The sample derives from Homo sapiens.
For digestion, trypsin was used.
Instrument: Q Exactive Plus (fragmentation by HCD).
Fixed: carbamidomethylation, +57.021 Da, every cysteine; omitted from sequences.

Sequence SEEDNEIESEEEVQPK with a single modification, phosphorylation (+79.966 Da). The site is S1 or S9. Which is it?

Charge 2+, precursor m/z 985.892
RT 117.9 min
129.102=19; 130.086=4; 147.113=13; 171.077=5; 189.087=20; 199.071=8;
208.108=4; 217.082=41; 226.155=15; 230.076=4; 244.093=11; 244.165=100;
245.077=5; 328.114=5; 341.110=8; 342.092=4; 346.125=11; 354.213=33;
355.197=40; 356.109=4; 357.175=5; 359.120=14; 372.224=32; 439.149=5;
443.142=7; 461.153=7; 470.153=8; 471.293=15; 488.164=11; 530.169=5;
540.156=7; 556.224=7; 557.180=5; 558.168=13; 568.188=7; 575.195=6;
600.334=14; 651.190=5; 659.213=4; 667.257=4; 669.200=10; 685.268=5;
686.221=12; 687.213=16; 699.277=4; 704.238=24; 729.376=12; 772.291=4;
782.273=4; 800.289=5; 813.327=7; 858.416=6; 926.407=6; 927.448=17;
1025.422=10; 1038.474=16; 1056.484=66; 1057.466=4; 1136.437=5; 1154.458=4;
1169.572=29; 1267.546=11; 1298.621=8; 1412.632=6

The modified residue is S9: SEEDNEIES[Phospho]EEEVQPK. Agreement with b2 at 217.082, b6 at 704.238 and y10 at 1267.546 is found for S9 but not for S1.

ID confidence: 0.99
Peak labels: y1 +K at 147.113; y2 +P at 244.165; y3 +Q at 372.224; y4 +V at 471.293; y5 +E at 600.334; y6 +E at 729.376; y7 +E at 858.416; y8 +S[Phospho] at 1025.422; y9 +E at 1154.458; y10 +I at 1267.546; y13(2+) +DNE at 813.327; b2 +SE at 217.082; b3 +E at 346.125; b4 +D at 461.153; b5 +N at 575.195; b6 +E at 704.238; y1-H2O at 129.102; y1-NH3 at 130.086; y2-H2O at 226.155; y3-H2O at 354.213; y3-NH3 at 355.197; y8-H3PO4 at 927.448; y9-H3PO4 at 1056.484; y10-H3PO4 at 1169.572; y11-H3PO4 at 1298.621; b2-H2O at 199.071; b3-H2O at 328.114; b4-H2O at 443.142; b5-H2O at 557.180; b5-NH3 at 558.168; b6-H2O at 686.221; b6-NH3 at 687.213; b7-NH3 at 800.289; a2 at 189.087; internal DN at 230.076; internal NE at 244.093; internal ED at 245.077; internal EDN-H2O at 341.110; internal NEI at 357.175; internal EDN at 359.120; internal EEDN at 488.164